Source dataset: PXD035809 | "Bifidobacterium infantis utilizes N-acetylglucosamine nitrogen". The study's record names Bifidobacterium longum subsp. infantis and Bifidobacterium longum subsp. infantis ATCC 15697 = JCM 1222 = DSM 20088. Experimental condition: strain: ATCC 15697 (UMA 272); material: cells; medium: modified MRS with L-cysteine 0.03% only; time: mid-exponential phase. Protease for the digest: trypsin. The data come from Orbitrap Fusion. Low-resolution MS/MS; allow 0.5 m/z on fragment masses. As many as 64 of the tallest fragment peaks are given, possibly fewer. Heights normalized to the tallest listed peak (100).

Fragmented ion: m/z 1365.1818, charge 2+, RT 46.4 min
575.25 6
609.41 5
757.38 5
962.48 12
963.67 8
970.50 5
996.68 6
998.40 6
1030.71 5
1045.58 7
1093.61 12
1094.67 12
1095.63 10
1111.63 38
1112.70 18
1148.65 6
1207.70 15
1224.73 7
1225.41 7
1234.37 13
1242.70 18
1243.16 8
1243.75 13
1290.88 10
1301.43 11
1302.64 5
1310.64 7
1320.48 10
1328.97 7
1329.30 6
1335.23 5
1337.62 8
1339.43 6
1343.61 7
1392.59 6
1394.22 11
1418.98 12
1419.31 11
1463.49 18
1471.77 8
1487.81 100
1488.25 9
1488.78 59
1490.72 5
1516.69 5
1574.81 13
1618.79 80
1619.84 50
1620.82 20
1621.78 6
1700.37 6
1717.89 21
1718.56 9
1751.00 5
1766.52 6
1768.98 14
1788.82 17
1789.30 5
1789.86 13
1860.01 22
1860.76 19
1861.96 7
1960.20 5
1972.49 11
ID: GASGSVLNAIAAVMPELWGGSADLGGSNK (90%)
Molecular formula: C117H189N33O40S | Theoretical neutral mass: 2728.3490 Da | Backbone bonds with an ion: 10 of 28
Peaks accounted for: y6 575.25 | y11 962.48 | y12 1148.65 | y15 1487.81 | y16 1618.79 | y17 1717.89 | y18 1788.82 | y19 1860.01 | y27(2+) 1301.43 | b9 757.38 | b13 1111.63 | b14 1242.70 | b13-18 1093.61 | b14-18 1224.73 | b18-17 1751.00 | y11 iso1 963.67 | b13 iso1 1112.70 | y16 iso1 1619.84